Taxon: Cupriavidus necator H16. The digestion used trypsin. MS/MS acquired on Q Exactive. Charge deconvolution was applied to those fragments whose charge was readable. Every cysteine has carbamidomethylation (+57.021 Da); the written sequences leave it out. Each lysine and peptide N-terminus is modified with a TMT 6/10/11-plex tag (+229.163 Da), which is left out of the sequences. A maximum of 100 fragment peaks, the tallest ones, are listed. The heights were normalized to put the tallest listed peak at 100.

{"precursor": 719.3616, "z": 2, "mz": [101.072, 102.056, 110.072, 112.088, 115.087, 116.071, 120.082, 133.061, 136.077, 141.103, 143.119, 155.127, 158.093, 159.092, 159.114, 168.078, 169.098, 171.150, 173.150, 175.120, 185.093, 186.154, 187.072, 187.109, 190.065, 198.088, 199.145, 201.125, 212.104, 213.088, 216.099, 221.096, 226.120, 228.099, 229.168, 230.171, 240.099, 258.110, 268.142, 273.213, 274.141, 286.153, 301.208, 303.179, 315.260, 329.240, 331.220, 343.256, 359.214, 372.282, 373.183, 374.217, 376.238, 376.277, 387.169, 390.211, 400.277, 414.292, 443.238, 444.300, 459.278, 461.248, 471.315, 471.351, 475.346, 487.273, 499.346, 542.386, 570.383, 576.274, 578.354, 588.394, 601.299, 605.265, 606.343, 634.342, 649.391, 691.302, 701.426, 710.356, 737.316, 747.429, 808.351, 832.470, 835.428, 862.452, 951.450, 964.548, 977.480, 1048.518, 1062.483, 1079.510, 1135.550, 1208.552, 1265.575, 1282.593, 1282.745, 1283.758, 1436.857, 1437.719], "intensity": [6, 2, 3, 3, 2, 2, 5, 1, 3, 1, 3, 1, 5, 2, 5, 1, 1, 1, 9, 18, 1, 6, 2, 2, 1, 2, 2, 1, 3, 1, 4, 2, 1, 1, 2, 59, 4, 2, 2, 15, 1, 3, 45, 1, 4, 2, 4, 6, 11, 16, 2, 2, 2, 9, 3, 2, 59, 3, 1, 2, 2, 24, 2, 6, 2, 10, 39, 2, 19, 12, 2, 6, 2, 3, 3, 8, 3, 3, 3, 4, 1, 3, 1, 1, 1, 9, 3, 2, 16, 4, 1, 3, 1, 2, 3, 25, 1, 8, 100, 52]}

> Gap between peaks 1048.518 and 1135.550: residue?
The match is serine (S): gap 87.032, residue mass 87.032.

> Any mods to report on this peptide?
No reportable modification.

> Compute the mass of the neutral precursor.
Result 1436.709 Da; calc: (m/z − 1.00728) × 2.

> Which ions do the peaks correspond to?
175.120 is y1; 303.179 is y2; 390.211 is y3; 461.248 is y4; 576.274 is y5; 691.302 is y6; 951.450 is y8; 1079.510 is y9; 359.214 is b1; 487.273 is b2; 634.342 is b3; 747.429 is b4; 862.452 is b5; 977.480 is b6; 1048.518 is b7; 1135.550 is b8; 158.093 is y1-NH3; 286.153 is y2-NH3; 373.183 is y3-NH3; 443.238 is y4-H2O; 1062.483 is y9-NH3; 331.220 is a1; 459.278 is a2; 606.343 is a3; 710.356 is parent-H2O++; 1437.719 is parent; 101.072 is imm(Q); 102.056 is imm(E); 112.088 is imm(R-NH3); 120.082 is imm(F); 230.171 is intact tag

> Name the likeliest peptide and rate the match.
EQFLDDASQR
Posterior probability: 0.99

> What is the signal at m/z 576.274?
The ion y5 accounts for m/z 576.274: the last 5 residues (DASQR), charge 1+.

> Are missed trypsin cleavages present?
None were missed.

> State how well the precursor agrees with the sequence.
We calculate m/z 719.3622, so the error is -0.8 ppm.